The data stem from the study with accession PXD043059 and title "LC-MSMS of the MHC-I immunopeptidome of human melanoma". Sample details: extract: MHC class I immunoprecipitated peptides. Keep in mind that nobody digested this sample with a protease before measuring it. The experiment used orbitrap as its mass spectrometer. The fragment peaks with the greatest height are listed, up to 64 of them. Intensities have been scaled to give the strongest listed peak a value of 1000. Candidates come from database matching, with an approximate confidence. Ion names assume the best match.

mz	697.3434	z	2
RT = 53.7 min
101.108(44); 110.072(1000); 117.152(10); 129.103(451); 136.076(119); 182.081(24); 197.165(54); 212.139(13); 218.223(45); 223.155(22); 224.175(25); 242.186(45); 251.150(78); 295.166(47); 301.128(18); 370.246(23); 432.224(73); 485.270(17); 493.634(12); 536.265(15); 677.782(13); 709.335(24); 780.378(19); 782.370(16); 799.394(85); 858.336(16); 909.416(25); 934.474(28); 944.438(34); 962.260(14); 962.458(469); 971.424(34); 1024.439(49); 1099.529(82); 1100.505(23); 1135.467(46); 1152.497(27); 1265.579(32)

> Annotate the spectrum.
a1 (101.108); imm H (110.072); imm Y (136.076); y1 (182.081); internal-HL-28 (223.155); b2-18 (224.175); b2 (242.186); internal-HL (251.150); y2 (295.166); internal-YH (301.128); b3 (370.246); y3 (432.224); b4 (485.270); y5 (709.335); y6 (780.378); b7-17 (782.370); b7 (799.394); y7 (909.416); b8-18 (944.438); b8 (962.458); y8 (1024.439); b9 (1099.529); y9-17 (1135.467); y9 (1152.497); y10 (1265.579)

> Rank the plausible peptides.
  KLQDEANYHLY (prob. 99%)

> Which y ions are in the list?
y1, y2, y3, y5, y6, y7, y8, y9 and y10.

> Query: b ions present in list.
b2, b3, b4, b7, b8 and b9.

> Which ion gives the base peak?
m/z 110.072 is labelled imm H, which refers to the immonium ion of histidine.